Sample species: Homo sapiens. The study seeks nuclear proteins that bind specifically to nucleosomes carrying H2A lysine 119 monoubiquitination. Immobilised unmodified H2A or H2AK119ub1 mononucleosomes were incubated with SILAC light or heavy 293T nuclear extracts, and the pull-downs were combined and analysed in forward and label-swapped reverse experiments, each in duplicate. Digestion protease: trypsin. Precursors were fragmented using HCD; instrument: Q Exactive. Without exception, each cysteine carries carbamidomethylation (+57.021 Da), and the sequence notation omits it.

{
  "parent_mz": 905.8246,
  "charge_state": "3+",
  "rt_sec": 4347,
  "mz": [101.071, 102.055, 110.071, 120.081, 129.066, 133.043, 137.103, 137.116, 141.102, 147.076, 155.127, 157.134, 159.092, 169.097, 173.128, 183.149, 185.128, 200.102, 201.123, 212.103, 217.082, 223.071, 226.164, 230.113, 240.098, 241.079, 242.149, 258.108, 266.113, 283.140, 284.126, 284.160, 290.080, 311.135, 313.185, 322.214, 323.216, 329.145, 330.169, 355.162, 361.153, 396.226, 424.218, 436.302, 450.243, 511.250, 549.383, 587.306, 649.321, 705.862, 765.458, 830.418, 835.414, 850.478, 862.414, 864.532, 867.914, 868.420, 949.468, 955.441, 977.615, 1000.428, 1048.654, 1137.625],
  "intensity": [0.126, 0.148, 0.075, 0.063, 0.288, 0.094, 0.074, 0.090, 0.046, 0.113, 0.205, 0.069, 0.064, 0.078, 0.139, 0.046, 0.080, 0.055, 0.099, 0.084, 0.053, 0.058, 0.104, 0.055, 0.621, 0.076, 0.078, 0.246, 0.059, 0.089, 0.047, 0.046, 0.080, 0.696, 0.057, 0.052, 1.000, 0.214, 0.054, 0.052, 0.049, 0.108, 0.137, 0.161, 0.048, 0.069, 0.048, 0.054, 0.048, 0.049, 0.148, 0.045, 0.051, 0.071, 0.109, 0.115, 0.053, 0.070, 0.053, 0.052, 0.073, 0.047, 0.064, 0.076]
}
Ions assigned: 155.127 (y1 +K(+8)), 226.164 (y2 +A), 323.216 (y3 +P), 436.302 (y4 +L), 549.383 (y5 +L), 765.458 (y7 +SE), 864.532 (y8 +V), 977.615 (y9 +L), 1048.654 (y10 +A), 1137.625 (y21++), 258.108 (b2 +EQ), 329.145 (b3 +A), 137.116 (y1-H2O), 240.098 (b2-H2O), 241.079 (b2-NH3), 311.135 (b3-H2O), 424.218 (b4-H2O), 511.250 (b5-H2O), 102.055 (a1), 230.113 (a2), 141.102 (internal PA-CO), 157.134 (internal AL-CO), 169.097 (internal PA), 173.128 (internal LS-CO), 185.128 (internal AL), 200.102 (internal QA), 201.123 (internal LS), 217.082 (internal SE), 242.149 (internal LQ), 313.185 (internal QAL), 101.071 (imm(Q)), 110.071 (imm(H))
Putative peptide: EQALSTLQLEHTSTQALVSELLPAK(+8), probability 0.99
PTMs: a heavy SILAC label on K25; Chemical formula: C112[13C]6H199N29[15N]2O41; Theoretical neutral mass: 2714.4582 Da; Precursor error: -2.3 ppm; Bond coverage: 12 of 24; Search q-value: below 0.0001; Protein: Nuclear mitotic apparatus protein 1 (NUMA1, Q14980); Location: 1340-1364; Organism: Homo sapiens; Measured neutral mass: 2714.452 Da; Order taken from the database: E1-Q2, S5-Q15, S19-E20